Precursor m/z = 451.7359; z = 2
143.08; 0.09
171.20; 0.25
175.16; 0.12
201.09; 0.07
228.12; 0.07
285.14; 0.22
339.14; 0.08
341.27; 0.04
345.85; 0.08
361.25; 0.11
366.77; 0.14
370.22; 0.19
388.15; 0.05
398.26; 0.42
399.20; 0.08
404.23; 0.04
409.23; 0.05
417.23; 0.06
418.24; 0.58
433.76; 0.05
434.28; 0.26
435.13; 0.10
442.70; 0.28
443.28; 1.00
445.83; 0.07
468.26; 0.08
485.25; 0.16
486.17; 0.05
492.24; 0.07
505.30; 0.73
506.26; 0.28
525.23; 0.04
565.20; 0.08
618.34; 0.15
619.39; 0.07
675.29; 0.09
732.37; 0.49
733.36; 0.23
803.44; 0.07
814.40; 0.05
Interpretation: VANLSGGER (99%)
Precursor mass error: -5.0 ppm
Bond coverage: 7 of 8
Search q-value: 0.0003
Protein's organism: Prymnesium parvum
Neutral mass: 901.457 Da
Stretches of unproven order: G7-E8
Peak identities:
143.08; 0.09 <a2>
171.20; 0.25 <b2>
175.16; 0.12 <y1>
201.09; 0.07 <?>
228.12; 0.07 <?>
285.14; 0.22 <b3>
339.14; 0.08 <?>
341.27; 0.04 <?>
345.85; 0.08 <?>
361.25; 0.11 <y3>
366.77; 0.14 <y7^2+>
370.22; 0.19 <?>
388.15; 0.05 <?>
398.26; 0.42 <b4>
399.20; 0.08 <b4 M+1>
404.23; 0.04 <?>
409.23; 0.05 <?>
417.23; 0.06 <?>
418.24; 0.58 <y4>
433.76; 0.05 <?>
434.28; 0.26 <?>
435.13; 0.10 <?>
442.70; 0.28 <p-H2O^2+>
443.28; 1.00 <?>
445.83; 0.07 <?>
468.26; 0.08 <b5-NH3>
485.25; 0.16 <b5>
486.17; 0.05 <b5 M+1>
492.24; 0.07 <?>
505.30; 0.73 <y5>
506.26; 0.28 <y5 M+1>
525.23; 0.04 <b6-NH3>
565.20; 0.08 <?>
618.34; 0.15 <y6>
619.39; 0.07 <y6 M+1>
675.29; 0.09 <?>
732.37; 0.49 <y7>
733.36; 0.23 <y7 M+1>
803.44; 0.07 <y8>
814.40; 0.05 <?>

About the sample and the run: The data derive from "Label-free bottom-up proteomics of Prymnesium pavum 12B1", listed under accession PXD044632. Origin (species): Prymnesium parvum. The sample: strain: 12B1; material: lyophilized cell pellet; extract: tryptic peptides (urea/SDS lysate). Digestion protease: trypsin. Fragmentation: CID; instrument: Orbitrap Fusion. Fragments were measured at unit resolution, so match them within 0.5 m/z.